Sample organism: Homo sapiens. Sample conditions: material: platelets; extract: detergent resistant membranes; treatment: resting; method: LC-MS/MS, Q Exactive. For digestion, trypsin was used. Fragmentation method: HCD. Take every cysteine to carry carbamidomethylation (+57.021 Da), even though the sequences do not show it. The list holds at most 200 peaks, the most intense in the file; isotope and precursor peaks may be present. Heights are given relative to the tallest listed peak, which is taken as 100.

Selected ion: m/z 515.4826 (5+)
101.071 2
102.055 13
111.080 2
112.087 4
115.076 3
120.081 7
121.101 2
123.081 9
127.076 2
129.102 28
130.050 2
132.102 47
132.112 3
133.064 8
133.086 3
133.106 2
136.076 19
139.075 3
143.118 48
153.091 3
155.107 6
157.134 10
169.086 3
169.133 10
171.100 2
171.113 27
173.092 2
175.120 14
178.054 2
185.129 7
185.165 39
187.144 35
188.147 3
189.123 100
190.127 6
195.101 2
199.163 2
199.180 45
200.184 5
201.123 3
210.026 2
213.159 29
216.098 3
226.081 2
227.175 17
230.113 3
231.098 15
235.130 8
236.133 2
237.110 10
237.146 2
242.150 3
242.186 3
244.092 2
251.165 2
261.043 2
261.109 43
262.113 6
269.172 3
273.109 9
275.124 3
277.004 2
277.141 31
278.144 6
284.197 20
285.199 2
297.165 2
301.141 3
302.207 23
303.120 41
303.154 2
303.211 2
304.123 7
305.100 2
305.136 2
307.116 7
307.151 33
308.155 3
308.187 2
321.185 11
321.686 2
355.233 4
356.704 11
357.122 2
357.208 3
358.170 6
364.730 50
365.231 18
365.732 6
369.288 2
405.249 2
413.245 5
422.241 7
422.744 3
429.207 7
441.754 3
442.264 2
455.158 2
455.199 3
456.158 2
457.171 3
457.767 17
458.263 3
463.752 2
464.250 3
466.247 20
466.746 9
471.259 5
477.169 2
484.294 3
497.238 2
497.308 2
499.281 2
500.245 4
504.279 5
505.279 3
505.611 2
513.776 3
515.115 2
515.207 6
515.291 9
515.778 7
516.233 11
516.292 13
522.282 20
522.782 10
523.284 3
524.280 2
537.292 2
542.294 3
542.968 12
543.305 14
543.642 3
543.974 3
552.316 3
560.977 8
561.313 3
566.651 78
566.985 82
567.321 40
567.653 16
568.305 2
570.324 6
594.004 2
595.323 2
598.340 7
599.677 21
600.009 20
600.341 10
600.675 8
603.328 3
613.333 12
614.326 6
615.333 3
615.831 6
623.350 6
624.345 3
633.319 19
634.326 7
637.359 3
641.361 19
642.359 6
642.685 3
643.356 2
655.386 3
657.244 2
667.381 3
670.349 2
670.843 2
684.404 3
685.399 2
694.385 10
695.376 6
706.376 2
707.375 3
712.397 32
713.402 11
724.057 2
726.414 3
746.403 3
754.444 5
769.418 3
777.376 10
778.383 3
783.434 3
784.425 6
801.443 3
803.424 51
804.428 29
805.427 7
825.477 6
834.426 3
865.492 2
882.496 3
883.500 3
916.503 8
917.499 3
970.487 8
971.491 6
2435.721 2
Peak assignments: y15^3 M+1 = 566.985, y15^3 = 566.651, y6^2 = 364.730, y15^3 M+2 = 567.321, y16^3 = 599.677, y16^3 M+1 = 600.009, y9^2 = 522.282, Imm-Y = 136.076, y6^2 M+1 = 365.231, y8^2 = 457.767, y15^3 M+3 = 567.653, y14^3 M+1 = 543.305, y1 = 175.120, Imm-E = 102.055, y14^3 = 542.968, y16^3 M+2 = 600.341, b6 = 777.376, y9^2 M+1 = 522.782, y16^3 M+3 = 600.675, y5-17 = 598.340, y7^2 = 422.241, y6^2 M+2 = 365.732, y7-18 = 825.477, y7-18^2 = 413.245, Imm-R-17 = 112.087, y7^2 M+1 = 422.744, y17^3 = 642.685, b2 = 242.186, y9-17^2 = 513.776, y14^3 M+3 = 543.974, y14^3 M+2 = 543.642, y4-17 = 484.294, b6 M+1 = 778.383, b12-18^2 = 707.375, y9^2 M+2 = 523.284, y12-18^2 = 670.349, y4^2 = 251.165, Imm-Q = 101.071, b3 = 405.249, y5^2 = 308.187
Top hit: LKYENEVALRQSVEADINGLRR (confidence 0.90)
Formula: C110H185N35O36
Explained intensity: 28%
Protein match: Keratin, type I cytoskeletal 10 (KRT10, P13645)
Order not shown by the fragments: L1-K2, E4-N5, L9-V13, G19-R21